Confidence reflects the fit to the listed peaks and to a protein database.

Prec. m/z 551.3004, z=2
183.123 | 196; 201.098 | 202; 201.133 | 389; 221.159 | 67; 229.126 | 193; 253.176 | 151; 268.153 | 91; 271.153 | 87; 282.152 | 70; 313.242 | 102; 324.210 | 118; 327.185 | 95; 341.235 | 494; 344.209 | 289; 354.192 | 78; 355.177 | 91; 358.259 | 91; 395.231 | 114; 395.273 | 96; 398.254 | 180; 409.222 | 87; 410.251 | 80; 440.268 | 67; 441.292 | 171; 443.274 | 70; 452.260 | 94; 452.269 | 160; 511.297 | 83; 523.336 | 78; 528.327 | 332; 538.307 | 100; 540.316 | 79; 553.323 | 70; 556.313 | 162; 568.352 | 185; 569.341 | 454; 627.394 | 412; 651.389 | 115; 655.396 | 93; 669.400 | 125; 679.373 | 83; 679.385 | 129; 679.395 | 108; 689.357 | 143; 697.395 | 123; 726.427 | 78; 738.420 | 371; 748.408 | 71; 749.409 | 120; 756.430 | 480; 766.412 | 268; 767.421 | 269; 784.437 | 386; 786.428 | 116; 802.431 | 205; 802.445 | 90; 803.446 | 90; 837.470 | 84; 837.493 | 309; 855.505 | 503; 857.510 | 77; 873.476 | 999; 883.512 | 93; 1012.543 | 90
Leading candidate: EVALRQSVEA - firm
Modifications: none | Formula: C46H80N14O17 | Calculated mass: 1100.5826 Da | Intensity explained: 32% | Peptide ends: one end was not made by the enzyme
Assignments: b4-H2O at 395.231; internal LRQ at 398.254; b5 at 569.341; b6-H2O at 679.385; y6 at 689.357; b6 at 697.395; b7-H2O at 766.412; b7 at 784.437; y7 at 802.445; y7 isotope at 803.446; a8 at 855.505; y8 at 873.476; b8 at 883.512; b9 at 1012.543

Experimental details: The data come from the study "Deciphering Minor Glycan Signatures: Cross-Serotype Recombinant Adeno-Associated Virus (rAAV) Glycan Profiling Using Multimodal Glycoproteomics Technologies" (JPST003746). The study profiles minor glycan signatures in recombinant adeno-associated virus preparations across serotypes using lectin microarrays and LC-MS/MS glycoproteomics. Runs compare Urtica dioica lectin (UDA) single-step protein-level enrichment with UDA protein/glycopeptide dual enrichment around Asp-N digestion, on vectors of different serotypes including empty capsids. Recorded for this sample: organism: adeno-associated virus (recombinant vector); strain: AAV serotype 5; material: purified recombinant AAV vector preparation. The peptides come from proteins digested with Asp-N. Mass spectrometer used: timsTOF fleX MALDI-2.